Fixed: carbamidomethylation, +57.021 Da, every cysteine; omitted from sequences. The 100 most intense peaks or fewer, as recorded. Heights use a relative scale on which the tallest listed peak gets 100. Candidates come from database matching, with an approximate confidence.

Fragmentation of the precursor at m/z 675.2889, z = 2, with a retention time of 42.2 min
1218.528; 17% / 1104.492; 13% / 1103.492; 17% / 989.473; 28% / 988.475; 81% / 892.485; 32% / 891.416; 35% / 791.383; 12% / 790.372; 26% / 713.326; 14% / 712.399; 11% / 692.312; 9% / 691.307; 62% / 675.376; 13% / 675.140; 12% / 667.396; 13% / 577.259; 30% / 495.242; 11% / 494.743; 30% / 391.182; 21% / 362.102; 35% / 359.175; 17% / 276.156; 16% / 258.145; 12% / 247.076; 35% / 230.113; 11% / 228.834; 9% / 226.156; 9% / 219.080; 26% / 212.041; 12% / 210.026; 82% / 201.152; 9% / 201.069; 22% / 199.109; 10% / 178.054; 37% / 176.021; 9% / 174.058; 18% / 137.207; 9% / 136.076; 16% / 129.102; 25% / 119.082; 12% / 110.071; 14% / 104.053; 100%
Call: MDDPTVNWDEK
Confidence: 0.99
PTMs: none
Chemical formula: C57H84N14O22S
Bond coverage: 9 of 10
Precursor neutral mass: 1348.563 Da
Peak labels: 276.156 [y2 +EK]; 391.182 [y3 +D]; 577.259 [y4 +W]; 691.307 [y5 +N]; 790.372 [y6 +V]; 891.416 [y7 +T]; 988.475 [y8 +P]; 494.743 [y8^2]; 1103.492 [y9 +D]; 1218.528 [y10 +D]; 247.076 [b2 +MD]; 362.102 [b3 +D]; 129.102 [y1-18]; 258.145 [y2-18]; 219.080 [a2]; 199.109 [int. PT]; 713.326 [int. PTVNWD]; 104.053 [imm(M)]; 495.242 [y8^2 iso1]; 692.312 [y5 iso1]; 989.473 [y8 iso1]; 1104.492 [y9 iso1]

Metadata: The digestion used trypsin. How were the spectra acquired? On Q Exactive, using HCD.